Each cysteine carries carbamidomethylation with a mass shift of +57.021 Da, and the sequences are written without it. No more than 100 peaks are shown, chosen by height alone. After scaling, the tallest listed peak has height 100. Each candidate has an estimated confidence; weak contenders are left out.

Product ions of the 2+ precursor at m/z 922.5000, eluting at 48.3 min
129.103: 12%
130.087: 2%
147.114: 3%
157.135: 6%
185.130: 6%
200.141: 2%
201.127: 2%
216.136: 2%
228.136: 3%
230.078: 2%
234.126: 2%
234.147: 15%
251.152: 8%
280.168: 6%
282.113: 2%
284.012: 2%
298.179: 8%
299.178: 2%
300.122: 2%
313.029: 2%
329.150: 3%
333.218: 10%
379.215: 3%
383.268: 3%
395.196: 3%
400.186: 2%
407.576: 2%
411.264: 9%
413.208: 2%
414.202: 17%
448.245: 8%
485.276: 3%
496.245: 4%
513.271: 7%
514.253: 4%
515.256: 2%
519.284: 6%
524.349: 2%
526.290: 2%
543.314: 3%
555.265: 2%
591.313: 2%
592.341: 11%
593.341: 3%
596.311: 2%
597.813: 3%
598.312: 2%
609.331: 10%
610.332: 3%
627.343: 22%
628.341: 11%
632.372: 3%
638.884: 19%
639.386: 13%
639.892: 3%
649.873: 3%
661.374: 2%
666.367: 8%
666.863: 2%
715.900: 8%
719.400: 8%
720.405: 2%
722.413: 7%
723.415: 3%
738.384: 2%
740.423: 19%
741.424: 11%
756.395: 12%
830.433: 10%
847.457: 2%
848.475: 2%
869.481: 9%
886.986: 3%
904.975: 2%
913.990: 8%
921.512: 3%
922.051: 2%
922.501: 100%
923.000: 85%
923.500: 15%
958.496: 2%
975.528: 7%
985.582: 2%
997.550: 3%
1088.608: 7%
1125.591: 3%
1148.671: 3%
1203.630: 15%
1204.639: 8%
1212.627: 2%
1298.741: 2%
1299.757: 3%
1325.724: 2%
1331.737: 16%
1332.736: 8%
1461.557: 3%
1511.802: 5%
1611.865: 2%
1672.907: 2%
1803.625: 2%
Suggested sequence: ALNDVKDIQQSLADVSK
Match confidence: high, 99%
Modified residues: none | Elemental formula: C78H134N22O29 | Error: +9.1 ppm | Explained intensity: 66% | Bond coverage: 16 of 16 | Protein: Exocyst complex component 3 (EXOC3, O60645) | Species: Homo sapiens | Precursor neutral mass: 1842.985 Da | Stretches of unproven order: none
Explained peaks: 147.114 (y1); 234.147 (y2); 333.218 (y3); 448.245 (y4); 519.284 (y5); 632.372 (y6); 719.400 (y7); 847.457 (y8); 975.528 (y9); 1088.608 (y10); 1203.630 (y11); 1331.737 (y12); 666.367 (y12^2+); 715.900 (y13^2+); 830.433 (y15^2+); 886.986 (y16^2+); 185.130 (b2); 299.178 (b3); 414.202 (b4); 513.271 (b5); 756.395 (b7); 869.481 (b8); 997.550 (b9); 1125.591 (b10); 1212.627 (b11); 1325.724 (b12); 1511.802 (b14); 129.103 (y1-H2O); 130.087 (y1-NH3); 216.136 (y2-H2O); 958.496 (y9-NH3); 496.245 (b5-NH3); 738.384 (b7-H2O); 597.813 (b11-H2O^2+); 157.135 (a2); 485.276 (a5); 913.990 (precursor-NH3^2+); 922.501 (precursor^2+); 200.141 (int LN-CO); 201.127 (int SL); 228.136 (int LN); 230.078 (int ND); 329.150 (int NDV); 598.312 (b11-H2O^2+ iso1); 666.863 (y12^2+ iso1); 720.405 (y7 iso1); 923.000 (precursor^2+ iso1); 923.500 (precursor^2+ iso2); 1204.639 (y11 iso1); 1332.736 (y12 iso1)

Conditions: Biological source: Homo sapiens. The peptide ions were fragmented by HCD.